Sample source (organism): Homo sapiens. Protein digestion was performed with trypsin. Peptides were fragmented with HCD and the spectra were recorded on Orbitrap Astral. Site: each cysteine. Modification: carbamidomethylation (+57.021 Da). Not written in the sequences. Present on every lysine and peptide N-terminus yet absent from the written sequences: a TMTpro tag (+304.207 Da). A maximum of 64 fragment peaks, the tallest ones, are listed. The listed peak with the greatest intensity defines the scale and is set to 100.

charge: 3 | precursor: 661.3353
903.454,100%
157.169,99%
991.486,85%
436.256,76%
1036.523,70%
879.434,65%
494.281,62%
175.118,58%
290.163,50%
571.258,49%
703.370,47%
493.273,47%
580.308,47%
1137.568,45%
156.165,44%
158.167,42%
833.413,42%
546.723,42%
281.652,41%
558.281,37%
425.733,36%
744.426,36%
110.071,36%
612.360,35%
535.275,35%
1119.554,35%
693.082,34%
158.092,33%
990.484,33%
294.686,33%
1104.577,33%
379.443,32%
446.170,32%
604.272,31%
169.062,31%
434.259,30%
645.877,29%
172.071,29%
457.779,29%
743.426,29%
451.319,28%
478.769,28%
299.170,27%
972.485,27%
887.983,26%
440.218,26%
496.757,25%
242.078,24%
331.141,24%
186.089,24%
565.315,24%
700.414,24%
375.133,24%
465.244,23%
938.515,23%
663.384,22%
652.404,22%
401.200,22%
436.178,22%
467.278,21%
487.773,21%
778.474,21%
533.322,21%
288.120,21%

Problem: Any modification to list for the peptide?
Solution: The answer is no.

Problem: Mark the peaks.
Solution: y8 (903.454), b1 (436.256), b6 (879.434), y1 (175.118), y6 (703.370), b2 (493.273), b3 (580.308), y1-NH3 (158.092), y9 (990.484), y9-H2O (972.485), internal LSAE (401.200), internal SAE (288.120)

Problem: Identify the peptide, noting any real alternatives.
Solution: MGSQGNLSAEVEQATR (99%)

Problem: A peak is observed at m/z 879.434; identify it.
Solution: m/z 879.434 is labelled b6, which refers to the first 6 residues (MGSQGN), charge 1+.

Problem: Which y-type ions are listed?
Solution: y1, y6, y8 and y9.

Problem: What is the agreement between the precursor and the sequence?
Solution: The expected m/z is 661.3359, making the error -0.9 ppm.